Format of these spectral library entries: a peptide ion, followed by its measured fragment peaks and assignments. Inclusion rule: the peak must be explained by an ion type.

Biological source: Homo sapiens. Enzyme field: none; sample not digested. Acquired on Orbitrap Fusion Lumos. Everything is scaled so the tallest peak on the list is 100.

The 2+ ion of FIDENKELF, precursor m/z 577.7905
120.0812 = 68 imm(F)
166.0870 = 20 y1+
233.1657 = 97 a2+
243.1347 = 8 int EL
261.1606 = 15 b2+
279.1710 = 8 y2+
359.1213 = 5 int DEN
487.2161 = 8 b4-H2O+
536.3105 = 8 y4+
650.3531 = 6 y5+
779.3970 = 6 y6+
858.4012 = 7 b7-H2O+
876.4133 = 49 b7+
894.4232 = 100 y7+
989.4963 = 17 b8+
1007.5040 = 10 y8+
Assignment confidence: firm